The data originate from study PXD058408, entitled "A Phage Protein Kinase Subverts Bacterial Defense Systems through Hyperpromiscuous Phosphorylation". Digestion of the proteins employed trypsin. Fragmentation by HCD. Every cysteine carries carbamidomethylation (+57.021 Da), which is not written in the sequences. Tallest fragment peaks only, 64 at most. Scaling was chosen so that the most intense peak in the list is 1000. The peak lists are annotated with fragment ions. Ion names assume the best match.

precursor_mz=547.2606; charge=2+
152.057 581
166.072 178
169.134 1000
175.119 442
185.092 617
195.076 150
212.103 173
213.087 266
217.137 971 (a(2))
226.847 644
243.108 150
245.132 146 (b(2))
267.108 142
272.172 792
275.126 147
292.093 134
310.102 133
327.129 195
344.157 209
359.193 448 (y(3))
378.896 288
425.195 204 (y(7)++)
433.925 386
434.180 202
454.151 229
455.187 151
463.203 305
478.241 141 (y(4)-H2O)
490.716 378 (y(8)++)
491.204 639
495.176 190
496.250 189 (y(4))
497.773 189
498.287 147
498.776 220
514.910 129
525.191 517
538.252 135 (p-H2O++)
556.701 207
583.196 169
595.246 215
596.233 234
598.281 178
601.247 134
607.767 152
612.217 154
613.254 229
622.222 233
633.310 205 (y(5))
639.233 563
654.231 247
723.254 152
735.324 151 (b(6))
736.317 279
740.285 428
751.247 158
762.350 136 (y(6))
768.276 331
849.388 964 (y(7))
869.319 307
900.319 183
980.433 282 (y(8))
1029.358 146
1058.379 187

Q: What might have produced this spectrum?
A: LMSEHHPDK
Match confidence: 0.99

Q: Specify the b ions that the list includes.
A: b2 and b6.

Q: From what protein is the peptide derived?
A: Co-chaperone protein DjlA (djlA, Q7AHS5), residues 228 to 236.